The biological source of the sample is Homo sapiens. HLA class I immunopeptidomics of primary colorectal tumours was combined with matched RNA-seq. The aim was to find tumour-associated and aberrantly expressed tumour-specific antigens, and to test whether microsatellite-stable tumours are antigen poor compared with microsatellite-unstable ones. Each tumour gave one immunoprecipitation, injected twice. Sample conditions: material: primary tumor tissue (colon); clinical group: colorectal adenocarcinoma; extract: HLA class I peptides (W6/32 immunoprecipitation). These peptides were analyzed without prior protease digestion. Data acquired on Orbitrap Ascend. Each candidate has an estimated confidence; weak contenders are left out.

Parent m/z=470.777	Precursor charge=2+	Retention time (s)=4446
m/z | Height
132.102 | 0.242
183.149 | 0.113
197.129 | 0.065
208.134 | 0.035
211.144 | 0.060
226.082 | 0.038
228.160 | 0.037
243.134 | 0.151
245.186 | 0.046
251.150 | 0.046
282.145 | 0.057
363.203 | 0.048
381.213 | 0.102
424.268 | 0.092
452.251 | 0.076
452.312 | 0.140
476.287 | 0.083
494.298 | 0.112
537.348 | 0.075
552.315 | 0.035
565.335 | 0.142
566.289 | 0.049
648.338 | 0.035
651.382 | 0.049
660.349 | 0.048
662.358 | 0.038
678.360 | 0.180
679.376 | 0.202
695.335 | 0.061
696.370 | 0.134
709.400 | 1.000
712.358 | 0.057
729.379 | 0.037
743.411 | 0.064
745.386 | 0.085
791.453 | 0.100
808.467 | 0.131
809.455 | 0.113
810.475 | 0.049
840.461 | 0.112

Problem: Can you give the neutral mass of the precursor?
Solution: 939.539 Da, i.e. (m/z − 1.00728) × 2.

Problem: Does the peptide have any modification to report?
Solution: No modification to report.

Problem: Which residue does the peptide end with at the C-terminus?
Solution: It is leucine or isoleucine (L/I).

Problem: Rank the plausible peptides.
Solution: LHTTVGSLL
Confidence: 0.99

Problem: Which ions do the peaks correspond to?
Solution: y1 = 132.102, y2 = 245.186, b2 = 251.150, b5 = 552.315, b7-H2O = 678.360, b7 = 696.370, b8 = 809.455
Looks chimeric with: RPAVIGDVL (2+), giving b4 = 424.268, b5 = 537.348, b7 = 709.400, b8 = 808.467